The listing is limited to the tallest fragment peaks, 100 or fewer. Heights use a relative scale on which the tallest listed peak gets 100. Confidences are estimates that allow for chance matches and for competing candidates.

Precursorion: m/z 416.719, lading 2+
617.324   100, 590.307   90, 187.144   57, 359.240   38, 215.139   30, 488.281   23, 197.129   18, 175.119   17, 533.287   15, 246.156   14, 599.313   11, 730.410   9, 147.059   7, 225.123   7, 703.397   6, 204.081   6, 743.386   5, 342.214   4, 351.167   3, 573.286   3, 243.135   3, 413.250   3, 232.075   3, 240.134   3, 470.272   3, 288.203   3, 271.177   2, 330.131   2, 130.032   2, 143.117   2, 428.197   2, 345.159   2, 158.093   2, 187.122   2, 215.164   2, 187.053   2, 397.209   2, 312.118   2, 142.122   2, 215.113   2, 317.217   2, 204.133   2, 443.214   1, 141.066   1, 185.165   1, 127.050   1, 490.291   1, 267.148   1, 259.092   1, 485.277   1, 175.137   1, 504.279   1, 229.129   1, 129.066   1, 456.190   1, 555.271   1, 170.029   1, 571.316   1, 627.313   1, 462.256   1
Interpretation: ELGC(pam)LAR
Reliability: probable
Explained intensity: 46%
Cleavages seen: 6 of 6
Protein: Sorting and assembly machinery component 50 homolog (Samm50, Q6AXV4)
Location: 234-240
Species: Rattus norvegicus
Stretches of unproven order: none
Ion assignments:
m/z 158.093: y1-NH3
m/z 175.119: y1
m/z 204.081: int GC(pam)-CO
m/z 215.139: a2
m/z 225.123: b2-H2O
m/z 229.129: y2-NH3
m/z 232.075: int GC(pam)
m/z 243.135: b2
m/z 246.156: y2
m/z 267.148: y4^2
m/z 342.214: y3-NH3
m/z 345.159: int LGC(pam)
m/z 359.240: y3
m/z 456.190: b4-H2O
m/z 533.287: y4
m/z 573.286: y5-NH3
m/z 590.307: y5
m/z 703.397: y6

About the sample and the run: Organism of origin: Rattus norvegicus. enzyme=trypsin. Acquisition details: instrument Orbitrap Exploris 480, fragmentation HCD.